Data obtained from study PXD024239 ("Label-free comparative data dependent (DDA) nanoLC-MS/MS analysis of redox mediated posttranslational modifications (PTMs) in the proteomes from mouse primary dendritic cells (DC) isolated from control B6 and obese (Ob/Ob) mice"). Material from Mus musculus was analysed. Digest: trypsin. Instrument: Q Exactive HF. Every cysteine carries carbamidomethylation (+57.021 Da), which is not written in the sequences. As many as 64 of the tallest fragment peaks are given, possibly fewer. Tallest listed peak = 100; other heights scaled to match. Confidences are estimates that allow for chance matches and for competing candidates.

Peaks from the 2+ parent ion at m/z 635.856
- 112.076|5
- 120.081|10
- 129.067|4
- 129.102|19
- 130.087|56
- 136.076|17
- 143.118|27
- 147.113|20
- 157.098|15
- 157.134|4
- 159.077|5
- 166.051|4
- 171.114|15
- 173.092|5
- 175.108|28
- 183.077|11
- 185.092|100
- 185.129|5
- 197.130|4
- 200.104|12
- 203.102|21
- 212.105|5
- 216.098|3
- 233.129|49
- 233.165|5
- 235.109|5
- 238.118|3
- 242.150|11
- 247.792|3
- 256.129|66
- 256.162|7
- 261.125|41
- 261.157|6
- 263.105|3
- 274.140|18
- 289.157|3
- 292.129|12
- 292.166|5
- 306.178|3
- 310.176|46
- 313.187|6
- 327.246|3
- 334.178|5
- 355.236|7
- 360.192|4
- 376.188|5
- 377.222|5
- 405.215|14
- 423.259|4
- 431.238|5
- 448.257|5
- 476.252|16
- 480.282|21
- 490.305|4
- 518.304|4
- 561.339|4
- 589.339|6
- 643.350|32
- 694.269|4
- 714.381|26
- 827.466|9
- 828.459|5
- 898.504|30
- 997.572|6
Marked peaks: y(1) at 147.113, y(2) at 310.176, y(3) at 423.259, y(4) at 480.282, y(5) at 643.350, y(6) at 714.381, y(7) at 827.466, y(8) at 898.504, y(9) at 997.572, b(2) at 203.102, b(3) at 274.140, y(1)-18 at 129.102, y(1)-17 at 130.087, y(2)-18 at 292.166, b(2)-18 at 185.092, b(3)-18 at 256.129, a(2) at 175.108, int. AV-28 at 143.118, int. AL-28 at 157.134, int. AV at 171.114, int. TA at 173.092, int. AL at 185.129, int. AY at 235.109, int. AVA at 242.150, int. AYG at 292.129, int. YGI at 334.178, int. AVAL at 355.236, int. LAYG at 405.215, Imm-Y at 136.076
Peptide: TTAVALAYGIYK
P(correct): 99%
Chemical formula: C60H95N13O17; Explained intensity: 70%; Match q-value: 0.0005; Neutral mass: 1269.697 Da; Specificity: one end was not made by the enzyme